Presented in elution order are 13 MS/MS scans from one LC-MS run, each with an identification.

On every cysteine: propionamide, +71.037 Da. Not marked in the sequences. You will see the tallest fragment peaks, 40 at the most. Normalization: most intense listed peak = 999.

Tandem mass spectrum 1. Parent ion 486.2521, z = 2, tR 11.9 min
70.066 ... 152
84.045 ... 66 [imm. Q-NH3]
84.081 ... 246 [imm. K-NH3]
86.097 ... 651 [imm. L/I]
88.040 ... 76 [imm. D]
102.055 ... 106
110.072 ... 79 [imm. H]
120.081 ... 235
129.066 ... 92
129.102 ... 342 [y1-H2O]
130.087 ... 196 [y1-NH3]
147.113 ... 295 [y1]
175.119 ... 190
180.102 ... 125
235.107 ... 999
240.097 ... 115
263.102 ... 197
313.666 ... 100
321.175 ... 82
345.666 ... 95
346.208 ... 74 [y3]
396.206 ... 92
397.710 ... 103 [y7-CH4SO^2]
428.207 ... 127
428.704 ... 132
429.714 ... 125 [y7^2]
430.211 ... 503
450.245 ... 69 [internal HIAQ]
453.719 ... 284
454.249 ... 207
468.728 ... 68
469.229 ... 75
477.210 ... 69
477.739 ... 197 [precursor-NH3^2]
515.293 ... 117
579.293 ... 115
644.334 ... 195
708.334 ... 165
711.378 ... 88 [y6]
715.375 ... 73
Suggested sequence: IM(ox)DHIAQK
ID confidence: secure, 99%
Molecular formula: C41H70N12O13S
Bonds covered: 4 of 7

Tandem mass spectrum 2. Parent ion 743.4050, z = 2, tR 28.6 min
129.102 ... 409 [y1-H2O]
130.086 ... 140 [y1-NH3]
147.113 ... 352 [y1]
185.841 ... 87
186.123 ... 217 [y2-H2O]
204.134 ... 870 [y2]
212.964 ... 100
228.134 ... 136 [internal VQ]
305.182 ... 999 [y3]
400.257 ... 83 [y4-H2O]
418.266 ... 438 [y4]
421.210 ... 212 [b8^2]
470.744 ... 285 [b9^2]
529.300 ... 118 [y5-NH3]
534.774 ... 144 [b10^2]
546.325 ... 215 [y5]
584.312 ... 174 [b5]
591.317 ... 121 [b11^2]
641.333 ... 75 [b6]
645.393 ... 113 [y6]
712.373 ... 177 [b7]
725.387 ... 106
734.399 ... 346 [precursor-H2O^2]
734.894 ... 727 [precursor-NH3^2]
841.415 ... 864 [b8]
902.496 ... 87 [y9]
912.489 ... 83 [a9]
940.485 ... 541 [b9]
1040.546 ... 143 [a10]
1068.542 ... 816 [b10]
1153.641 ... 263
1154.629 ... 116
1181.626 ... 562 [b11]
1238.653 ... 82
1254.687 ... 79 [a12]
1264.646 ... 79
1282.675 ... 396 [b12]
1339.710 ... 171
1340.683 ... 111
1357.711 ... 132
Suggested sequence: RLQGEGAEVQLTGK
ID confidence: secure, 99%
Molecular formula: C62H108N20O22
Bonds covered: 9 of 13

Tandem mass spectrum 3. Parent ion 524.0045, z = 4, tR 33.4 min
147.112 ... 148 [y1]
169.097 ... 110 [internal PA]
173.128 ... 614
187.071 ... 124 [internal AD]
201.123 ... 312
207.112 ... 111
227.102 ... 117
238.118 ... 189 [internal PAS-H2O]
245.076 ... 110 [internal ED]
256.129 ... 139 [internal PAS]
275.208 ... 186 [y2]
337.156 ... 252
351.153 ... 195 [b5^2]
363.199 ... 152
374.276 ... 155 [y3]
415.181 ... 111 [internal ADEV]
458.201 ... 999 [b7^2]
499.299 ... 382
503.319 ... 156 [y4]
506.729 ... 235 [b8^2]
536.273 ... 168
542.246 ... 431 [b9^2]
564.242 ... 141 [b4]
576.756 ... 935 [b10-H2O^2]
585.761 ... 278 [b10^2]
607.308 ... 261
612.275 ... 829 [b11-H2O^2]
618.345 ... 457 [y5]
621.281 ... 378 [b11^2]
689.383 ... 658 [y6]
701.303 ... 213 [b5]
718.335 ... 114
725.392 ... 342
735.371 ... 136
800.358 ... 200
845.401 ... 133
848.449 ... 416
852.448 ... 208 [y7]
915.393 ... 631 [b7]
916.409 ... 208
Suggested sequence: YREDHVDPASAYADEVKK
ID confidence: secure, 99%
Molecular formula: C91H137N25O32
Bonds covered: 13 of 17

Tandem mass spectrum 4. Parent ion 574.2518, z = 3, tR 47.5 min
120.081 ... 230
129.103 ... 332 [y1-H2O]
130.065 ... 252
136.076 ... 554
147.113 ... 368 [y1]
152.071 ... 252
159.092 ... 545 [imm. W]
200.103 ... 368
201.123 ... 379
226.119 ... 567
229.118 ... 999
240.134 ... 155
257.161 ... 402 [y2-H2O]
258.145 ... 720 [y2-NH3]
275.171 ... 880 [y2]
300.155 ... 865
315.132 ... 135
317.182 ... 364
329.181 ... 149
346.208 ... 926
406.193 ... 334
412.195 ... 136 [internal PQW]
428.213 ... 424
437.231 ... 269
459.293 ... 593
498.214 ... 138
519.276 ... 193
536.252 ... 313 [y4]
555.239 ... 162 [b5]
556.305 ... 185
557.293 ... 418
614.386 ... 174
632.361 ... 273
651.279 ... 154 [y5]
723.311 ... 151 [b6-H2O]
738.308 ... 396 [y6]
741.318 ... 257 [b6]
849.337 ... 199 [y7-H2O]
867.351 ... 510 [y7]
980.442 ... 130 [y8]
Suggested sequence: EEAPQWLESDSCQK
ID confidence: secure, 99%
Molecular formula: C72H109N19O28S
Bonds covered: 8 of 13

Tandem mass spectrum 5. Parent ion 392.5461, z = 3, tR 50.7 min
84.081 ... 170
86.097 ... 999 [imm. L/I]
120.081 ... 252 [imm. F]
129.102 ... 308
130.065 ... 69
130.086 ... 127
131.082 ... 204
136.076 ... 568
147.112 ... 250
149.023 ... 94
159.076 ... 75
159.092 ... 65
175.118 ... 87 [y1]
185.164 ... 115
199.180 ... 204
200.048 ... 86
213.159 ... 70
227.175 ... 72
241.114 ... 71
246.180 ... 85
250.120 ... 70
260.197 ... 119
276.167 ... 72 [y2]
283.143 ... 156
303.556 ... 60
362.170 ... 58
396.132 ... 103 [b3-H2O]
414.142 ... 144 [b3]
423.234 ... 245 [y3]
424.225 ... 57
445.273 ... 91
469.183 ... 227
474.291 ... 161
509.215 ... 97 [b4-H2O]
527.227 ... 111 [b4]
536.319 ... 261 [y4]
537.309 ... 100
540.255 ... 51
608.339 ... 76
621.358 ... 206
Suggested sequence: EHM(ox)ILLFTR
ID confidence: secure, 99%
Molecular formula: C53H86N14O14S
Bonds covered: 6 of 8

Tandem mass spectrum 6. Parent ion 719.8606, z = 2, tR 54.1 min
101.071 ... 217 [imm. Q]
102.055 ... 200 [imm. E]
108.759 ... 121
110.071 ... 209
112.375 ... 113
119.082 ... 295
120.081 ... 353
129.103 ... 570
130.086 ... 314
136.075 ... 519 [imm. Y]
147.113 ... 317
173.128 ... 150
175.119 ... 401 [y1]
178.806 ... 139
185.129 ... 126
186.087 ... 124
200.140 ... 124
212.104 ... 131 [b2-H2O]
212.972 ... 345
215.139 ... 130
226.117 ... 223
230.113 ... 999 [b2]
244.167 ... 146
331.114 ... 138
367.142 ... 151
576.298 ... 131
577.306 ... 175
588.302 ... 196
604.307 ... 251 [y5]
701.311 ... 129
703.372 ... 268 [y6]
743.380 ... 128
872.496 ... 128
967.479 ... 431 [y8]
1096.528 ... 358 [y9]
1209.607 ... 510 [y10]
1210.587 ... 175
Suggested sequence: TQLETYVSNLDR
ID confidence: secure, 99%
Molecular formula: C61H99N17O23
Bonds covered: 6 of 11

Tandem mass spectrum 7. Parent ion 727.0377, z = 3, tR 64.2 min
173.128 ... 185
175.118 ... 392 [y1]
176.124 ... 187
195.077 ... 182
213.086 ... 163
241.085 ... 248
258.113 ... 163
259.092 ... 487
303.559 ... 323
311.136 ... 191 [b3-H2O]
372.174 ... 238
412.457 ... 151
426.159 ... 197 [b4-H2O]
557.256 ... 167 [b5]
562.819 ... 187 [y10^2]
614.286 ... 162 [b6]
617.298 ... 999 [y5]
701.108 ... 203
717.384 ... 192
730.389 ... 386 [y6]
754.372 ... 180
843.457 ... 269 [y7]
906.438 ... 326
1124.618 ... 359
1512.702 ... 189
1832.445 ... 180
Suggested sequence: EAQDLGPESQPALLLGQQER
ID confidence: probable, 90%
Molecular formula: C92H151N27O34
Bonds covered: 7 of 19

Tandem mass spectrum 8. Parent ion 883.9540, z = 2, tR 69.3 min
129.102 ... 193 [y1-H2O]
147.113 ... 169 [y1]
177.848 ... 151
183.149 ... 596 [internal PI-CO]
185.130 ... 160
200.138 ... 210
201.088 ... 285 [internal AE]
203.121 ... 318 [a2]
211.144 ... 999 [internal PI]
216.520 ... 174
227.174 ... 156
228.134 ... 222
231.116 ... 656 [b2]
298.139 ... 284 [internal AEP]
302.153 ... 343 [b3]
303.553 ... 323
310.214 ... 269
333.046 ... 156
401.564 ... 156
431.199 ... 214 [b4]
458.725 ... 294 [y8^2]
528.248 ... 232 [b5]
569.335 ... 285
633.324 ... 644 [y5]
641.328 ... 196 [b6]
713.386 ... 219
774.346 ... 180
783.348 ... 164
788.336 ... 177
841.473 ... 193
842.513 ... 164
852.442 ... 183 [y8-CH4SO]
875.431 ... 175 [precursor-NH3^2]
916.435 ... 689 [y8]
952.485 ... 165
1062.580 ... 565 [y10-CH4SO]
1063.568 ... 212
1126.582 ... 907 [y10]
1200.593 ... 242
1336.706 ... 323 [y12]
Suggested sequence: VMAEPIPLPADPM(ox)ELK
ID confidence: secure, 99%
Molecular formula: C79H131N17O24S2
Bonds covered: 8 of 15

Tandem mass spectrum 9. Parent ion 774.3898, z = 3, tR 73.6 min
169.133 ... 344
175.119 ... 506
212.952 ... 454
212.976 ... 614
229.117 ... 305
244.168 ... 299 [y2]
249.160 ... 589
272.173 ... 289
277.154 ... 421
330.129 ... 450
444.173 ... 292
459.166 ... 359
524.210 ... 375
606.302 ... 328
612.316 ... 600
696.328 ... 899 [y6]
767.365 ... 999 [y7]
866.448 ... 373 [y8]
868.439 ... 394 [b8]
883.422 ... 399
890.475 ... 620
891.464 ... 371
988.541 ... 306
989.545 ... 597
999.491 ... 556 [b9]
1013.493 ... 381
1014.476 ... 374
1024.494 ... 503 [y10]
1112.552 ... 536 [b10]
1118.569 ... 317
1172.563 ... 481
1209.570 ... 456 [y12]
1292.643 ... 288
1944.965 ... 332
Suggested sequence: LPDLSLDNMIGQSAVAGEEHPK
ID confidence: probable, 90%
Molecular formula: C99H161N27O35S
Bonds covered: 8 of 21

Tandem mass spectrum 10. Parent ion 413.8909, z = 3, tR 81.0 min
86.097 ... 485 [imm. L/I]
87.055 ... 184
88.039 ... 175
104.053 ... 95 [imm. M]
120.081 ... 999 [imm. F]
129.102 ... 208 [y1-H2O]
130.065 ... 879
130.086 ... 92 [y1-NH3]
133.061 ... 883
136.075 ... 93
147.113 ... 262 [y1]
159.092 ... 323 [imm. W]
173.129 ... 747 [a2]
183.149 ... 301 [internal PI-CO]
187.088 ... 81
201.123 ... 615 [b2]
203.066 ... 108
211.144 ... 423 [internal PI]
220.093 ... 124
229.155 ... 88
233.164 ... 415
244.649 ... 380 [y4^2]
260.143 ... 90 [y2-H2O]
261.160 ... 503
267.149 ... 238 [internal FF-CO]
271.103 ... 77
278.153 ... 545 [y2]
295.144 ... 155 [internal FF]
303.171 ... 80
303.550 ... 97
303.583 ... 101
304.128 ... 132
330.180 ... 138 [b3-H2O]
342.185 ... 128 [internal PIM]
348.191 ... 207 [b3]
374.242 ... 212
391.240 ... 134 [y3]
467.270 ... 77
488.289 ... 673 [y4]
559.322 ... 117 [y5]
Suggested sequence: TVFFWAPIMK
ID confidence: secure, 99%
Molecular formula: C63H90N12O12S
Bonds covered: 7 of 9

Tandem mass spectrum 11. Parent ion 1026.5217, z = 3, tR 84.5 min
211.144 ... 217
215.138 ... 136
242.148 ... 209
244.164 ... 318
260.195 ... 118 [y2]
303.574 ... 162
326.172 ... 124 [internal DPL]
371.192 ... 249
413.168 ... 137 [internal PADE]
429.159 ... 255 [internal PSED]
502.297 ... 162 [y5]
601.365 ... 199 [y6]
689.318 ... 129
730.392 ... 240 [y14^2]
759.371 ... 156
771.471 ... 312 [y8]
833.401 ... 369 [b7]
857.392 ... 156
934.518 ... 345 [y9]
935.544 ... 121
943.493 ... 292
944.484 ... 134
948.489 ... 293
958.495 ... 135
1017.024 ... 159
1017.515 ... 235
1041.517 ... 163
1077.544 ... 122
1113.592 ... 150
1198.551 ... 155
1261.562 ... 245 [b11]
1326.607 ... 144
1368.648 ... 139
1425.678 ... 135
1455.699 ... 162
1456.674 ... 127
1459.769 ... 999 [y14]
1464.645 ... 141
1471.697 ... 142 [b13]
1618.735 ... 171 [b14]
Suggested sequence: KM(ox)DVTIEPSEDPLFPADELYGIVGANLK
ID confidence: probable, 90%
Molecular formula: C138H217N31O46S
Bonds covered: 9 of 27

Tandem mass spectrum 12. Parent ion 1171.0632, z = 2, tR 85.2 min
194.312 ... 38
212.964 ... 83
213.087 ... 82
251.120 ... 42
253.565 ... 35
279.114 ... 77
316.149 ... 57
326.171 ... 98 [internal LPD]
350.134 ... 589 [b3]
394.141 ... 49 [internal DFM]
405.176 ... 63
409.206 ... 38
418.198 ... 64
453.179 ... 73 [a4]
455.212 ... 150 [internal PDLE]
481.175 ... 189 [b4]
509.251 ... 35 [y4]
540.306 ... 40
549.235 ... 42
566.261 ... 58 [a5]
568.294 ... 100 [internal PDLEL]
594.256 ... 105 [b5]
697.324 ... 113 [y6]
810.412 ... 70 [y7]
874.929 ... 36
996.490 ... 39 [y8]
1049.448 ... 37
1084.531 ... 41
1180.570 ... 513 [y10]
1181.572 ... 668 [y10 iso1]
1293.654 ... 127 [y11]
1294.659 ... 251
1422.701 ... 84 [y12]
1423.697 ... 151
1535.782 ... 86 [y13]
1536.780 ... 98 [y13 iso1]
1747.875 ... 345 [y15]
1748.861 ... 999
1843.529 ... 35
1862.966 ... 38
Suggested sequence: SDFMLPDLELPSWLSTGNYR
ID confidence: secure, 99%
Molecular formula: C106H157N25O33S
Bonds covered: 11 of 19

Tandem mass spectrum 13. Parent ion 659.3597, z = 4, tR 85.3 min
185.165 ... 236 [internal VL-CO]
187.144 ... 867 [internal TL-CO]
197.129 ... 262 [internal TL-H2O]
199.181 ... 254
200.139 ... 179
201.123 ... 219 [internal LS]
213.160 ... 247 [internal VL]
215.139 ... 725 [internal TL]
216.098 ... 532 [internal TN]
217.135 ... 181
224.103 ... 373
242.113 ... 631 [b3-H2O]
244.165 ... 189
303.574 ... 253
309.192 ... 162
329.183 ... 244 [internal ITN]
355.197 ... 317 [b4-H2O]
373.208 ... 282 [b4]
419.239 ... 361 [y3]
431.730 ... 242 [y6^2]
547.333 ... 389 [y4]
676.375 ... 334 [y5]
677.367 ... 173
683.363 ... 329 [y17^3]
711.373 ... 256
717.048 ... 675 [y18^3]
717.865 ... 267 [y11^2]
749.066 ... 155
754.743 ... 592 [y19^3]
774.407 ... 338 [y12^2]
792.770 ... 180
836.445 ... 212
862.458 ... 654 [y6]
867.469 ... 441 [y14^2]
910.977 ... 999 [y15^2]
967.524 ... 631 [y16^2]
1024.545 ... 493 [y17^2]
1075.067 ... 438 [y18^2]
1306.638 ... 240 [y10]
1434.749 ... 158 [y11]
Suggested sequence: GTTLITNLSSVLKDETVWEKPFR
ID confidence: secure, 99%
Molecular formula: C119H192N30O37
Bonds covered: 13 of 22

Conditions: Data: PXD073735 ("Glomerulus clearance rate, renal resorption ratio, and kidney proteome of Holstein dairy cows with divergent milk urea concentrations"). The sample originates from Bos taurus. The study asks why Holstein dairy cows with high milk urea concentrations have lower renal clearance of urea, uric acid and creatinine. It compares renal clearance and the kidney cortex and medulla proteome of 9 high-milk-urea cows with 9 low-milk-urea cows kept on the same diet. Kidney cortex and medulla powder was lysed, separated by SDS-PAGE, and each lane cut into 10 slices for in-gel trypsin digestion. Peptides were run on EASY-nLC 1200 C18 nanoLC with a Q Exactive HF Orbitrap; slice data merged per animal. Recorded for this sample: strain: German Holstein; material: kidney cortex and medulla; medium: total mixed ration, 15% crude protein. The peptides result from digestion with trypsin. The mass spectrometer was Q Exactive HF.